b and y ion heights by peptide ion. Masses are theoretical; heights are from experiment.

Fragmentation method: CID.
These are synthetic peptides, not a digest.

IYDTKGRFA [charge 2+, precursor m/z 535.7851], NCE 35
237.123|40 y2
277.155|200 b2
289.674|60 y5^2
311.166|20 b5^2
339.676|60 b6^2
340.198|490 y6^2
392.182|310 b3
393.224|90 y3
397.711|950 y7^2
417.727|150 b7^2
450.246|1000 y4
479.243|770 y8^2
491.261|780 b8^2
493.229|240 b4
578.341|350 y5
621.324|60 b5
678.346|50 b6
679.389|770 y6
794.416|970 y7
834.447|60 b7
957.479|60 y8
981.515|40 b8

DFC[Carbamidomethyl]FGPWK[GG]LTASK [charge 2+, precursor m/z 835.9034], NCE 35
263.103|50 b2
305.182|80 y3
406.230|240 y4
423.133|290 b3
519.314|230 y5
522.795|60 y8^2
551.306|50 y9^2
570.202|90 b4
624.840|140 y10^2
627.223|140 b5
633.292|30 b9^2
683.816|30 b10^2
704.856|970 y11^2
719.335|30 b11^2
724.276|30 b6
761.452|170 y6
762.851|90 b12^2
778.390|800 y12^2
910.355|40 b7
947.531|30 y7
1044.584|510 y8
1101.605|1000 y9
1152.493|130 b8
1248.674|380 y10
1265.577|130 b9
1366.625|60 b10
1408.704|30 y11
1437.662|60 b11
1524.694|40 b12

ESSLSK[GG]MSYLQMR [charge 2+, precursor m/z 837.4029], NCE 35
304.114|20 b3
306.159|160 y2
373.688|80 b6^2
399.202|80 y6^2
417.198|40 b4
434.218|370 y3
504.230|30 b5
547.302|520 y4
564.255|60 b9^2
585.792|80 y8^2
620.798|20 b10^2
629.308|270 y9^2
685.850|130 y10^2
710.365|510 y5
729.366|290 y11^2
746.368|190 b6
750.347|60 b12^2
772.882|850 y12^2
797.397|1000 y6
877.408|120 b7
928.438|750 y7
964.440|130 b8
1127.504|120 b9
1170.576|280 y8
1240.588|150 b10
1257.608|350 y9
1368.646|80 b11
1370.692|20 y10
1499.687|80 b12

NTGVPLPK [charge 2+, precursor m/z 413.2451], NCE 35
216.098|370 b2
244.166|40 y2
273.119|30 b3
356.224|100 y7^2
372.188|150 b4
454.302|290 y4
553.371|60 y5
582.325|30 b6
610.392|1000 y6
711.440|10 y7

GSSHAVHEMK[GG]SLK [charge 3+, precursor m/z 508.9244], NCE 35
147.113|26 y1
260.197|38 y2
295.187|13 y4^2
338.662|423 b7^2
347.229|167 y3
360.707|26 y5^2
369.152|64 b4
403.183|577 b8^2
425.229|64 y6^2
440.189|141 b5
468.703|115 b9^2
493.758|539 y7^2
539.257|141 b6
543.292|295 y8^2
578.811|513 y9^2
589.367|500 y4
633.288|154 b11^2
647.340|1000 y10^2
676.316|372 b7
689.830|333 b12^2
690.856|885 y11^2
720.407|487 y5
734.372|51 y12^2
805.359|51 b8
849.450|462 y6
936.399|51 b9
986.509|51 y7
1085.577|38 y8
1156.614|13 y9

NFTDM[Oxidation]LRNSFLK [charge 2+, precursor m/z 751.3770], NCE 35
260.197|250 y2
512.784|1000 y8^2
608.340|500 y5
620.821|500 y10^2
621.782|500 b10^2
678.324|250 b11^2
694.356|500 y11^2
764.441|250 y6
894.414|250 b7
1024.561|750 y8
1095.489|250 b9
1240.635|500 y10
1242.557|750 b10
1355.641|1000 b11

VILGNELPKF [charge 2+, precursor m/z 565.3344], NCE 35
213.160|190 b2
294.181|50 y2
326.244|60 b3
383.265|10 b4
391.234|650 y3
459.258|210 y8^2
482.795|40 b9^2
497.308|20 b5
504.318|60 y4
515.800|20 y9^2
626.351|60 b6
633.361|20 y5
739.435|350 b7
747.404|40 y6
804.425|270 y7
836.488|50 b8
917.509|1000 y8
964.583|70 b9
1030.593|20 y9

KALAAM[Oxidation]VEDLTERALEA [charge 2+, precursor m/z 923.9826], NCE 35
313.223|20 b3
384.261|50 b4
403.219|10 y4
455.298|80 b5
559.320|120 y5
573.786|10 y10^2
602.333|50 b6
623.320|20 y11^2
644.826|10 b12^2
688.362|80 y6
696.837|10 y12^2
701.401|80 b7
722.877|110 b13^2
758.395|190 b14^2
767.875|30 y14^2
789.410|170 y7
814.937|710 b15^2
824.417|20 y15^2
830.444|120 b8
859.935|30 y16^2
879.459|1000 b16^2
902.494|390 y8
945.471|170 b9
1017.521|160 y9
1058.555|70 b10
1146.564|250 y10
1159.603|30 b11
1245.632|190 y11
1288.645|40 b12
1392.667|90 y12
1444.746|10 b13
1463.705|100 y13
1534.742|70 y14
1647.826|30 y15
1718.863|30 y16

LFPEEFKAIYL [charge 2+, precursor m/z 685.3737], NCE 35
261.160|20 b2
295.165|80 y2
506.771|10 y8^2
555.297|1000 y9^2
616.298|20 b5
619.826|160 b10^2
628.832|20 y10^2
754.450|40 y6
763.366|30 b6
883.492|20 y7
1012.535|20 y8
1075.582|130 b9
1109.588|100 y9
1238.646|10 b10

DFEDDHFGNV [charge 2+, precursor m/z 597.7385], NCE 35
232.129|40 y2
263.103|250 b2
289.151|20 y3
392.145|110 b3
436.219|100 y4
466.691|80 y8^2
482.178|60 b8^2
507.172|70 b4
539.199|1000 b9^2
540.225|150 y9^2
573.278|40 y5
622.199|30 b5
688.305|120 y6
759.258|150 b6
803.332|450 y7
906.326|70 b7
932.374|700 y8
963.348|140 b8
1077.391|210 b9
1079.443|100 y9

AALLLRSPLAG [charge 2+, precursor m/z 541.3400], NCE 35
256.166|50 b3
357.213|70 y4
369.250|110 b4
411.763|50 b8^2
413.761|30 y8^2
444.245|110 y5
468.305|160 b9^2
470.303|130 y9^2
482.334|190 b5
503.824|1000 b10^2
505.821|30 y10^2
600.346|120 y6
638.435|150 b6
713.430|190 y7
725.467|100 b7
822.520|20 b8
826.515|70 y8
935.604|140 b9
939.599|20 y9

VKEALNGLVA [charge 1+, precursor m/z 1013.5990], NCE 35
357.213|10 b3
428.250|20 b4
541.334|60 b5
655.377|90 b6
657.393|20 y7
712.399|40 b7
786.436|10 y8
825.483|430 b8
924.551|1000 b9

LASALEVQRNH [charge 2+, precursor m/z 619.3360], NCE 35
185.128|34 b2
270.120|67 y2
272.160|112 b3
327.178|11 y5^2
343.198|124 b4
391.699|34 y6^2
426.221|326 y3
448.241|135 y7^2
456.282|101 b5
483.759|225 y8^2
484.780|22 b9^2
527.275|989 y9^2
541.801|22 b10^2
554.279|753 y4
562.794|303 y10^2
585.324|124 b6
653.348|764 y5
684.393|90 b7
782.390|1000 y6
812.451|67 b8
895.474|416 y7
966.512|90 y8
968.552|214 b9
1053.544|146 y9
1082.595|551 b10